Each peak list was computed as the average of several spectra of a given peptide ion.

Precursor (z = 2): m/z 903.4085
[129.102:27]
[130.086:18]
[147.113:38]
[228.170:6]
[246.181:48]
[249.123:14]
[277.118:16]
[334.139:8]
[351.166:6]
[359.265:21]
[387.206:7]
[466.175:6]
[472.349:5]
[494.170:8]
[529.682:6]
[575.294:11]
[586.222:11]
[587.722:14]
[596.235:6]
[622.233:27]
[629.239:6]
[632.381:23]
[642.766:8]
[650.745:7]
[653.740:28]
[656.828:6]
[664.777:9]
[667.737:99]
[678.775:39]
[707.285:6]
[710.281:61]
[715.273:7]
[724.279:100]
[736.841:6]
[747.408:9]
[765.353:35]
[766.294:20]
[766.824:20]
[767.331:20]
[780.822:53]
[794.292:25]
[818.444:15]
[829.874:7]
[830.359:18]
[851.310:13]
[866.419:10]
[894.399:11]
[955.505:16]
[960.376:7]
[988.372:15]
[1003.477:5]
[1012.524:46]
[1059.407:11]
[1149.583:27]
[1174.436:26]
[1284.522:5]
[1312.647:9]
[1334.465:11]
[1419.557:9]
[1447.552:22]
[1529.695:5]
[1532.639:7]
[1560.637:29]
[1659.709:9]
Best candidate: FEGC(+57.02)YHGHADC(+57.02)LLVK 99%
Modifications: carbamidomethylation on C4 and carbamidomethylation on C11
Elemental formula: C79H116N22O23S2
Calculated mass: 1804.8025 Da
Intensity explained: 77%
From protein: Glutamate-1-semialdehyde 2,1-aminomutase (hemL, P23893)
Location: 138-152
Order taken from the database: none
Fragment ions: y1+ +K = 147.113, y2+ +V = 246.181, y3+ +L = 359.265, y4+ +L = 472.349, y5+ +C(+57.02) = 632.381, y6+ +D = 747.408, y7+ +A = 818.444, y8+ +H = 955.505, y9+ +G = 1012.524, y10+ +H = 1149.583, y10++ = 575.294, y11+ +Y = 1312.647, y11++ = 656.828, y12++ +C(+57.02) = 736.841, y13+ +G = 1529.695, y13++ = 765.353, y14++ +E = 829.874, b2+ +FE = 277.118, b3+ +G = 334.139, b4+ +C(+57.02) = 494.170, b6+ +YH = 794.292, b7+ +G = 851.310, b8+ +H = 988.372, b9+ +A = 1059.407, b10+ +D = 1174.436, b10++ = 587.722, b11+ +C(+57.02) = 1334.465, b11++ = 667.737, b12+ +L = 1447.552, b12++ = 724.279, b13+ +L = 1560.637, b13++ = 780.822, b14+ +V = 1659.709, b14++ = 830.359, y1-H2O+ = 129.102, y1-NH3+ = 130.086, y2-H2O+ = 228.170, b12-H2O++ = 715.273, a2+ = 249.123, a4+ = 466.175, a6+ = 766.294, a8+ = 960.376, a12+ = 1419.557, a13+ = 1532.639, parent-H2O++ = 894.399, internal-C(+57.02)LL = 387.206

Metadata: The sample was sourced from Escherichia coli. Method used for fragmentation: HCD.